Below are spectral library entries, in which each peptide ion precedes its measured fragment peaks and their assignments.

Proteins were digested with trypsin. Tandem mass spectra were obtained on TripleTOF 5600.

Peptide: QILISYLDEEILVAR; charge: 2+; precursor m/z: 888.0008
120.083; I=0.016
130.071; I=0.016
133.065; I=0.016
138.057; I=0.016
175.121; I=0.024 <y1+>
186.077; I=0.024
211.141; I=0.041
214.151; I=0.055
223.112; I=0.024
224.143; I=0.041 <b2-H2O+>
225.137; I=0.024
239.140; I=0.097
242.152; I=0.065 <b2+>
246.154; I=0.073 <y2+>
312.919; I=0.041
328.927; I=0.041
337.210; I=0.041
338.210; I=0.055 <b3-NH3+>
355.233; I=0.122 <b3+>
387.202; I=0.057
440.329; I=0.041
442.959; I=0.447
446.275; I=0.057
458.317; I=0.052 <y4+>
468.323; I=0.057 <b4+>
484.224; I=0.057
501.249; I=0.057
516.235; I=0.045
564.185; I=0.278
628.029; I=0.128
641.304; I=0.105
642.297; I=0.041
665.360; I=0.041
700.440; I=0.065 <y6+>
703.154; I=0.252
718.412; I=0.049 <b6+>
754.407; I=0.041
757.309; I=0.048
772.384; I=0.104
790.257; I=0.059
790.371; I=0.059
790.422; I=0.187
829.478; I=0.082 <y7+>
852.358; I=0.041
870.373; I=0.288
878.987; I=0.282 <precursor-H2O++>
879.429; I=0.041
879.500; I=0.097 <precursor-NH3++>
944.506; I=0.136 <y8+>
945.530; I=0.054
1057.558; I=0.049 <b9-H2O+>
1057.613; I=0.092
1058.570; I=0.073
1091.519; I=0.016
1124.457; I=0.016
1172.244; I=0.016
1176.600; I=0.016
1186.564; I=0.016
1187.474; I=0.019
1220.649; I=0.130 <y10+>
1231.125; I=0.016
1288.768; I=0.016
1289.667; I=0.024 <y11-H2O+>
1307.684; I=0.592 <y11+>
1308.531; I=0.016
1317.706; I=0.016 <b11+>
1402.741; I=0.024 <y12-H2O+>
1420.782; I=0.171 <y12+>
1421.760; I=0.049
1430.765; I=0.017 <b12+>
1432.655; I=0.016
1512.852; I=0.016
1530.874; I=0.017
1533.850; I=0.222 <y13+>
1600.917; I=0.016
1774.996; I=1.000 <precursor+>
Reliability: 0.99

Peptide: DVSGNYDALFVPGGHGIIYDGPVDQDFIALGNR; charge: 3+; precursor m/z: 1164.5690
187.107; I=0.023 <a2+>
215.099; I=0.011 <b2+>
341.144; I=0.011 <b4-H2O+>
346.181; I=0.077 <y3+>
349.165; I=0.014 <int PGGH>
375.192; I=0.014
406.190; I=0.014
456.170; I=0.015 <b5-NH3+>
459.267; I=0.025 <y4+>
473.200; I=0.014 <b5+>
491.278; I=0.016
502.158; I=0.011
519.262; I=0.024
520.163; I=0.011
530.305; I=0.081 <y5+>
537.190; I=0.019
573.222; I=0.010
619.229; I=0.024 <b6-NH3+>
632.355; I=0.030
633.347; I=0.013
636.258; I=0.055 <b6+>
637.278; I=0.016
643.383; I=0.024 <y6+>
703.310; I=0.011
704.295; I=0.014
751.284; I=0.023 <b7+>
790.458; I=0.045 <y7+>
795.410; I=0.013
805.297; I=0.030 <b8-NH3+>
822.331; I=0.049 <b8+>
840.407; I=0.030 <y15++>
840.924; I=0.011
868.392; I=0.018
897.938; I=0.011 <b18-H2O++>
905.475; I=0.032 <y8+>
907.436; I=0.025
910.444; I=0.063
917.399; I=0.019 <b9-H2O+>
918.395; I=0.059 <b9-NH3+>
935.419; I=0.085 <b9+>
967.459; I=0.027
1009.521; I=0.017
1033.548; I=0.072 <y9+>
1064.523; I=0.014
1065.448; I=0.052 <b10-NH3+>
1082.487; I=0.101 <b10+>
1117.852; I=0.011
1132.763; I=0.072
1141.752; I=0.021
1148.569; I=0.014 <y10+>
1149.551; I=0.022
1155.510; I=0.017
1155.614; I=0.014
1157.619; I=0.014
1158.548; I=0.019 <precursor-H2O+++>
1161.076; I=0.011
1161.461; I=0.015
1181.550; I=0.215 <b11+>
1183.558; I=0.017
1278.605; I=0.021 <b12+>
1280.155; I=0.044
1335.686; I=0.044 <y25++>
1344.664; I=0.020 <y12+>
1344.739; I=0.013
1345.697; I=0.020
1372.202; I=0.013
1401.710; I=0.023 <y13+>
1401.717; I=0.139
1403.726; I=0.016
1428.712; I=0.038 <y27++>
1429.236; I=0.054
1510.272; I=0.025 <y28++>
1510.753; I=0.053
1516.719; I=0.062 <y14+>
1574.759; I=0.014
1595.787; I=0.011 <y30++>
1679.807; I=0.054 <y15+>
1792.854; I=0.016
1792.887; I=0.014 <y16+>
1792.930; I=0.029
1812.885; I=0.013 <b18+>
1872.331; I=0.024
1962.942; I=0.013
2090.994; I=0.016 <b20+>
2214.096; I=0.023 <y21+>
2246.515; I=0.047
2293.127; I=0.038 <y22-H2O+>
2311.152; I=0.513 <y22+>
2410.213; I=0.146 <y23+>
2557.270; I=0.128 <y24+>
2741.412; I=0.037 <y26+>
2962.403; I=0.013 <b28+>
3277.612; I=0.019 <y31+>
3278.693; I=0.016
3474.674; I=0.040
3491.686; I=1.000 <precursor+>
Reliability: 0.99

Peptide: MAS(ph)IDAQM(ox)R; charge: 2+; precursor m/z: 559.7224
104.053; I=0.205 <M immonium>
130.070; I=0.061
155.116; I=0.182
173.132; I=0.061
175.088; I=0.191 <a2+>
175.117; I=0.123 <y1+>
183.111; I=0.099
185.165; I=0.114
203.087; I=0.152 <b2+>
258.147; I=0.068
272.106; I=0.319 <b3-H3PO4+>
298.141; I=0.099
322.156; I=0.114 <y2+>
326.135; I=0.084
357.193; I=0.122
369.187; I=0.122
370.083; I=0.152 <b3+>
385.188; I=0.152 <b4-H3PO4+>
386.205; I=0.138
445.217; I=0.175 <y8-H3PO4++>
450.211; I=0.232 <y3+>
457.249; I=0.752 <y4-CH4SO+>
510.735; I=0.551 <precursor-H3PO4++>
521.250; I=0.425 <y4+>
527.720; I=0.092 <precursor-CH4SO++>
571.252; I=0.083 <b6-H3PO4+>
572.277; I=0.851 <y5-CH4SO+>
598.197; I=0.076 <b5+>
619.793; I=0.068
636.281; I=1.000 <y5+>
637.265; I=0.114
675.294; I=0.069
684.301; I=0.137
685.364; I=0.320 <y6-CH4SO+>
749.353; I=0.149 <y6+>
754.381; I=0.335
772.400; I=0.054
782.375; I=0.153
818.375; I=0.411
818.382; I=0.158 <y7-H3PO4+>
825.412; I=0.439
846.387; I=0.137
852.332; I=0.067
852.382; I=0.046
882.381; I=0.030
889.387; I=0.096
889.437; I=0.267 <y8-H3PO4+>
899.397; I=0.046
907.421; I=0.061
916.362; I=0.304 <y7+>
920.402; I=0.030
987.392; I=0.083 <y8+>
1234.455; I=0.015
1287.174; I=0.015
1454.654; I=0.015
1502.719; I=0.016
Reliability: 0.99